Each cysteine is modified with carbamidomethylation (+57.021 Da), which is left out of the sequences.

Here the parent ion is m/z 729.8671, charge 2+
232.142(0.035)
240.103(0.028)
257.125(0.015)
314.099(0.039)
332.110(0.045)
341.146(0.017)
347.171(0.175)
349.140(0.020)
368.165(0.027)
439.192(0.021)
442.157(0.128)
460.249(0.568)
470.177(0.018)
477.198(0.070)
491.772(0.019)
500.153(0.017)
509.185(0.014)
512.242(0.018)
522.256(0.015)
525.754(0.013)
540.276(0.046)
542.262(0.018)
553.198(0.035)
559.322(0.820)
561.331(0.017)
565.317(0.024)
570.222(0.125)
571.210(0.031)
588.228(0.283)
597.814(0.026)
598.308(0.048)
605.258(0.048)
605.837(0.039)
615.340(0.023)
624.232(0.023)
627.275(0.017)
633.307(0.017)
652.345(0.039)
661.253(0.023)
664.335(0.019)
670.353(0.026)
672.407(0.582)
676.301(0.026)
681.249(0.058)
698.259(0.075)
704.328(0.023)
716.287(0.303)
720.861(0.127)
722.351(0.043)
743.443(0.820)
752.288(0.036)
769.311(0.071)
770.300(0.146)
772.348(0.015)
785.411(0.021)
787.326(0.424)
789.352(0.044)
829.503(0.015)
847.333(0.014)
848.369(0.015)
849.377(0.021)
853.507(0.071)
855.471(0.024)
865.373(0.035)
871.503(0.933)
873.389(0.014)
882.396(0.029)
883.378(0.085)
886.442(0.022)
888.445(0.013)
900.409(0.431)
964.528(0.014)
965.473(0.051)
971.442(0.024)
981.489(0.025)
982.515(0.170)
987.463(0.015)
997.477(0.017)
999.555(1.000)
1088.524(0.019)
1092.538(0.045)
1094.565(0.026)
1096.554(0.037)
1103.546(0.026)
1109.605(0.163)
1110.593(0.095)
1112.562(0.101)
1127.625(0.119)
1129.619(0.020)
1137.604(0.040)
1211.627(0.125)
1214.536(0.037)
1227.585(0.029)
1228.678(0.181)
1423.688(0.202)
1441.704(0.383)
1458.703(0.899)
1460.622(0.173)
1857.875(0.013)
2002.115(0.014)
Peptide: DDTQQQAIVIDGR, confident
Mods: none; Bond coverage: 10 of 12; Order not fixed by the main ion series: G12-R13
Fragment ions:
mz,ion
232.142,y2
347.171,y3
460.249,y4
559.322,y5
672.407,y6
743.443,y7
871.503,y8
999.555,y9
1127.625,y10
1228.678,y11
332.110,b3
588.228,b5
716.287,b6
787.326,b7
900.409,b8
1112.562,b10
1227.585,b11
491.772,y9-NH3++
1109.605,y10-H2O
1110.593,y10-NH3
605.837,y11-H2O++
314.099,b3-H2O
442.157,b4-H2O
570.222,b5-H2O
769.311,b7-H2O
770.300,b7-NH3
882.396,b8-H2O
883.378,b8-NH3
720.861,precursor-H2O++
257.125,int. QQ

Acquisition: The sample was taken from Phytophthora nicotianae. The sample: material: zoospore flagella membrane fraction; time: zoospore stage; medium: V8 liquid medium, then 2% water agar for 7 days, zoospores released in water; extract: membrane-enriched (Mem-PER), SDS-PAGE gel band in-gel tryptic digest. Proteins were proteolysed with trypsin. The experiment used timsTOF Pro as its mass spectrometer.